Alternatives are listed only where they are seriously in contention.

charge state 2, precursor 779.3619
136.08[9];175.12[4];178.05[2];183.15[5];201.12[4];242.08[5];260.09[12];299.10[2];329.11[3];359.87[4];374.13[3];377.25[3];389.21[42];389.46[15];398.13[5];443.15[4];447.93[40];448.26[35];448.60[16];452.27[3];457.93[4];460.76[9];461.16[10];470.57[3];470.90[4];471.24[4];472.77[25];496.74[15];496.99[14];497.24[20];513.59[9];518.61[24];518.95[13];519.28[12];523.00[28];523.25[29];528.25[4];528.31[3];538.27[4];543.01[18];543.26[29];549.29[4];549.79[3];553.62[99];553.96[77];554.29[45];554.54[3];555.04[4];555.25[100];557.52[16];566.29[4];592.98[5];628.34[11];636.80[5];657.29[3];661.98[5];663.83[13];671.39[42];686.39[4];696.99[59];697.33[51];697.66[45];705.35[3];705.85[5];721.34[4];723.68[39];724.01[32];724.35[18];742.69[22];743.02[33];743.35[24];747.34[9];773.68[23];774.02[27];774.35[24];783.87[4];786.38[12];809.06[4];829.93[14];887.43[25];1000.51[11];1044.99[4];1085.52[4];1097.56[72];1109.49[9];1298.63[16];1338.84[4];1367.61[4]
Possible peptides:
1. (+57.02)-SDGGSPITGYYVER	0.30
2. SD(+57.02)GGSPITGYYVER	0.05
The fragments leave the site open.
Fragment matches for the leading candidate:
136.08 immonium Y
175.12 y1
242.08 b2-H2O
260.09 b2
299.10 b3-H2O
374.13 b4
443.15 b5-H2O
461.16 b5
566.29 y4
786.38 y6
887.43 y7
1000.51 y8
1097.56 y9
1298.63 y12

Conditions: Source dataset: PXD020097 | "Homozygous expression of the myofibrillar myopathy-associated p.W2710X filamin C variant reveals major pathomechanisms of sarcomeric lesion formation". The origin of the sample is Mus musculus. Recorded for this sample: material: soleus muscle fiber sarcoplasm, laser-microdissected; extract: tryptic digest. The peptides come from proteins digested with trypsin. Acquisition instrument: Q Exactive.